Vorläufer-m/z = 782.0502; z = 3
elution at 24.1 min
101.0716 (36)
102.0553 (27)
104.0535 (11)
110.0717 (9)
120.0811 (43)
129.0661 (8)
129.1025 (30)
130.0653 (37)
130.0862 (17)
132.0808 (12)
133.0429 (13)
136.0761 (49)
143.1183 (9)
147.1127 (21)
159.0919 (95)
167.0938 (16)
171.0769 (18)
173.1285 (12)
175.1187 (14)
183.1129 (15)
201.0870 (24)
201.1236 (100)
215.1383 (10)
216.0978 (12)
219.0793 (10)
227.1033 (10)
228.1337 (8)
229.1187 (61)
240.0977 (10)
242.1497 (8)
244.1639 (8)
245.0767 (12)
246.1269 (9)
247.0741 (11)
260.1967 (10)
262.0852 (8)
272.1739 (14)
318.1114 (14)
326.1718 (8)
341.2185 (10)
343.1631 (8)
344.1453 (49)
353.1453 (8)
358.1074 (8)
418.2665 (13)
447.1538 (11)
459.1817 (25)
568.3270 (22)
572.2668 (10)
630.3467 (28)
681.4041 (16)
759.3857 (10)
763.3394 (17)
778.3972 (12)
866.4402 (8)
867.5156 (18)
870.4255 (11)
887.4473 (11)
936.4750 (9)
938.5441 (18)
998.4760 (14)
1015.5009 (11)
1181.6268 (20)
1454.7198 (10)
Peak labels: [(147.1127, "y1"), (260.1967, "y2"), (418.2665, "y4"), (630.3467, "y6"), (759.3857, "y7"), (887.4473, "y8"), (1015.5009, "y9"), (129.0661, "b1"), (216.0978, "b2"), (459.1817, "b4"), (572.2668, "b5"), (129.1025, "y1-H2O"), (130.0862, "y1-NH3"), (201.1236, "y4-NH3++"), (870.4255, "y8-NH3"), (998.4760, "y9-NH3"), (101.0716, "a1"), (102.0553, "immonium E"), (159.0919, "immonium W")]
Candidates, best first:
- [+57.0215]-ASQDIGSSLNWLQQEPDGTIK, 85%
- something else, 15%
Modified residues: carbamidomethylation on the N-terminus; Formula: C100H158N28O37; Mass error: -2.3 ppm; Matched intensity: 40%; Bond coverage: 11 of 20; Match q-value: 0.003; Order not shown by the fragments: Q3-D4, G6-L12, P16-D17, G18-T19

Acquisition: The digest was prepared with trypsin. Instrument: Q Exactive HF (fragmentation by HCD).